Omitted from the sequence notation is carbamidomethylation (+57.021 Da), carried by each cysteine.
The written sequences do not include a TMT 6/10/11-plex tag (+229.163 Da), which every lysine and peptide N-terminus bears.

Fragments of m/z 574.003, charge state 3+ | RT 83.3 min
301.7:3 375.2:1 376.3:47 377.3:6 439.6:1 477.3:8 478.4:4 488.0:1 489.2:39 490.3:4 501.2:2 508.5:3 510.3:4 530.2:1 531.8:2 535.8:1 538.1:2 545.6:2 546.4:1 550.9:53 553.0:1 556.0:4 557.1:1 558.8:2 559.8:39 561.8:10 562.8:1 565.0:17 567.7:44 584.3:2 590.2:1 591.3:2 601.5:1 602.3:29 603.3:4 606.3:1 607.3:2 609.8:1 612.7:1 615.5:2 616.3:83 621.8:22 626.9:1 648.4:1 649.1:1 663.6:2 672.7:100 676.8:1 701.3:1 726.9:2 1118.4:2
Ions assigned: 301.7 [y3++] | 376.3 [y1] | 489.2 [y2] | 490.3 [y2 iso1] | 510.3 [b7++] | 550.9 [b8-H2O++] | 559.8 [b8++ or y8++] | 602.3 [y3] | 607.3 [b9-H2O++] | 616.3 [b9++] | 672.7 [y10++ or b10++] | 1118.4 [b8]
Candidates:
- FPEDVDSVIIK 0.99
Mods: only the fixed ones
Molecular formula: C74[13C]8H132N14[15N]2O23
Matched intensity: 71%
Bond coverage: 4 of 10
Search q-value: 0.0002
Protein match: SID1 transmembrane family member 1 (Sidt1, Q6AXF6)
Protein positions: 193-203
Protein's organism: Mus musculus
Order not shown by the fragments: F1-S7

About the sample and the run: The biological source of the sample is Mus musculus. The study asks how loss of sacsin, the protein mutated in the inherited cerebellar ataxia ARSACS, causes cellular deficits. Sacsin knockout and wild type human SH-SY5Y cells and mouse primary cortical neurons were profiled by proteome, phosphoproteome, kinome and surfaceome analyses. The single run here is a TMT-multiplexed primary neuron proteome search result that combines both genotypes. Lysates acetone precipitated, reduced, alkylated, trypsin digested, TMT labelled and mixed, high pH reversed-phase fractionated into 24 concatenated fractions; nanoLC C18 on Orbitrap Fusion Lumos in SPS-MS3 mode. Protein cleavage by trypsin. Fragmentation: CID. Fragment m/z values are accurate only to about 0.5.